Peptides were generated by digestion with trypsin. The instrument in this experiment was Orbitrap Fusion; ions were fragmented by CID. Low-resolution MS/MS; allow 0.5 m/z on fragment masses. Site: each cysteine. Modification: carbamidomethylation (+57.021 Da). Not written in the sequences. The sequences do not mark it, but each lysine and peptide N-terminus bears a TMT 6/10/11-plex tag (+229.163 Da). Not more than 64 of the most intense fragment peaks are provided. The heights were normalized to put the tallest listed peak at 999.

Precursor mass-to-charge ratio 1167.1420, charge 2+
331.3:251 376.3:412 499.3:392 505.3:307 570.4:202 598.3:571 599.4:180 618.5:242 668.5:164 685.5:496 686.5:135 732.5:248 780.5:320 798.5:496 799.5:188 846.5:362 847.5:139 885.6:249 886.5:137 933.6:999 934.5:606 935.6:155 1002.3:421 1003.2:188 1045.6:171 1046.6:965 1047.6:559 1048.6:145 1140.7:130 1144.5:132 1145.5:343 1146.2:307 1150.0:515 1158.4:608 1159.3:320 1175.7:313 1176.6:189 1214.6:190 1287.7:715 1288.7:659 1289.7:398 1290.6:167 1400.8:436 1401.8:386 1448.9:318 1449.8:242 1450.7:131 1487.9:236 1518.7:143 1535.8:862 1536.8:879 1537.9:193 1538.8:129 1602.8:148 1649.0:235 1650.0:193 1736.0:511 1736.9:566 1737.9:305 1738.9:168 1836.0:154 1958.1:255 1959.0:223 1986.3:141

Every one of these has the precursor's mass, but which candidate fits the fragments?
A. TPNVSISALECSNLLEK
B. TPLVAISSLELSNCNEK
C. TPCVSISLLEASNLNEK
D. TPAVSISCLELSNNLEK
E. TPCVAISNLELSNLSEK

Final answer: D, TPAVSISCLELSNNLEK.

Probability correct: 99%
Assignments: 933.6 [y6] | 1046.6 [y7] | 1536.8 [y11 M+1] | 1535.8 [y11] | 1287.7 [b10] | 1288.7 [y9] | 1158.4 [parent-H2O 2+] | 934.5 [y6 M+1] | 598.3 [b4] | 1736.9 [y13 M+1] | 1047.6 [y7 M+1] | 1736.0 [y13] | 685.5 [b5] | 798.5 [b6] | 1400.8 [b11] | 1002.3 [y16 2+] | 376.3 [y1] | 1289.7 [y9 M+1] | 499.3 [b3] | 1401.8 [b11 M+1] | 846.5 [y5] | 780.5 [b6-H2O] | 1448.9 [y10] | 1175.7 [y8] | 505.3 [y2] | 1958.1 [b16] | 331.3 [b1] | 885.6 [b7] | 732.5 [y4] | 618.5 [y3] | 1449.8 [y10 M+1] | 1487.9 [b12] | 1649.0 [y12] | 1959.0 [b16 M+1] | 570.4 [a4] | 1650.0 [y12 M+1] | 1176.6 [y8 M+1] | 799.5 [b6 M+1] | 599.4 [b4 M+1] | 1045.6 [b8] | 668.5 [b5-NH3] | 1518.7 [y11-NH3] | 847.5 [y5 M+1] | 886.5 [b7 M+1] | 686.5 [b5 M+1] | 1140.7 [b9-H2O]